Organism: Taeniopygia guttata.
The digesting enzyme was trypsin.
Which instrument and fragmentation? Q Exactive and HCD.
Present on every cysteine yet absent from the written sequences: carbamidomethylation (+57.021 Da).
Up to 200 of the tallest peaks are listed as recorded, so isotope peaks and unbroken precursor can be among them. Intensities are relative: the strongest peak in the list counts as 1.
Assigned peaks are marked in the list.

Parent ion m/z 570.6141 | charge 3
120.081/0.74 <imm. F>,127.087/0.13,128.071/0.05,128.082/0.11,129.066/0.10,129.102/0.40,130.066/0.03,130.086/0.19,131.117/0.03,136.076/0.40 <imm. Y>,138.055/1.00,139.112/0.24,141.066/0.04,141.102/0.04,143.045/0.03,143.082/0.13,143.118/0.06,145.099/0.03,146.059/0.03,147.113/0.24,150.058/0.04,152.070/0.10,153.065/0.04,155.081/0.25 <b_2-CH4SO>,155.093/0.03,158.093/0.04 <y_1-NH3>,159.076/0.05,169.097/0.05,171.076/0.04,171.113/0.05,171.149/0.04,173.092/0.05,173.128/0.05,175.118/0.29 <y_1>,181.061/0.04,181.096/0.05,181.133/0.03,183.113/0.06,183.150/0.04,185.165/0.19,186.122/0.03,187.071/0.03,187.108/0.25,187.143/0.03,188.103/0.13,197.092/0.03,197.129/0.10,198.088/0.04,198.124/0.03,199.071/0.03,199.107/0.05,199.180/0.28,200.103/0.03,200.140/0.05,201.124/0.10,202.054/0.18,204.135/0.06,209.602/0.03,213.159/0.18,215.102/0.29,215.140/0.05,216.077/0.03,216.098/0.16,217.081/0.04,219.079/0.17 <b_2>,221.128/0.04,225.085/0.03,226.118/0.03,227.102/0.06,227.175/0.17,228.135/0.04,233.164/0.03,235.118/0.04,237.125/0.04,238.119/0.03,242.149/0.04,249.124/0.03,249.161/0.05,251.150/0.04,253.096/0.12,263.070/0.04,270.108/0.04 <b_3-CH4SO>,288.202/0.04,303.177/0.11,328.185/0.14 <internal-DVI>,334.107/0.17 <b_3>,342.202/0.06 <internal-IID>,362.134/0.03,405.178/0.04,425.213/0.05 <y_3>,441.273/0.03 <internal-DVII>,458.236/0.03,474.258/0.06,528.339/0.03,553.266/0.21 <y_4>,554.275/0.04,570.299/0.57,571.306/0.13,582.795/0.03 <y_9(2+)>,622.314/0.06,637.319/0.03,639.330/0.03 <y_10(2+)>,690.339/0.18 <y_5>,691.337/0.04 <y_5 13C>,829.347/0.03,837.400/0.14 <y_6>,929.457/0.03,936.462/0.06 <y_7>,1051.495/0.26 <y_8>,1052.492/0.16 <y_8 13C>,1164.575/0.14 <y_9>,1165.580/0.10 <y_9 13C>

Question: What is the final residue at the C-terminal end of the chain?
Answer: It is arginine (R).

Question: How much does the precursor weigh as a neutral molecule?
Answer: With 1.00728 as the proton mass, (m/z − 1.00728) × 3 = 1708.820 Da.

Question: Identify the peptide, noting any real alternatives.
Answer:
1) AM(ox)DVIIDVFHQYSR, 0.99

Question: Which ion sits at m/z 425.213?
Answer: m/z 425.213 is labelled y_3, which refers to the last 3 residues (YSR), charge 1+.

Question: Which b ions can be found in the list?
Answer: b2 and b3.